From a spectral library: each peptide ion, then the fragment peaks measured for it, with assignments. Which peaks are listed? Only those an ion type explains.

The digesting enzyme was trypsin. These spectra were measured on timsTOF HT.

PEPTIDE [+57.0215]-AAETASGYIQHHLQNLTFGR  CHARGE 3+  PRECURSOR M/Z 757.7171
[2143.04,13] = y19+
[2054.03,48] = y18-H2O+
[1942.99,100] = y17+
[1924.97,11] = y17-H2O+
[1841.94,93] = y16+
[1823.91,10] = y16-H2O+
[1770.92,71] = y15+
[1683.88,65] = y14+
[1626.86,27] = y13+
[1333.69,9] = y11-NH3+
[1072.04,17] = y19++
[835.45,6] = y7+
[808.34,11] = b8+
[732.40,23] = y12++
[707.38,6] = y6+
[675.85,20] = y11++
[627.28,6] = b7-H2O+
[588.26,12] = b6+
[570.24,6] = b6-H2O+
[483.22,23] = b5-H2O+
[430.19,25] = b4+
[412.18,8] = b4-H2O+
[329.15,9] = b3+
Confidence: 0.85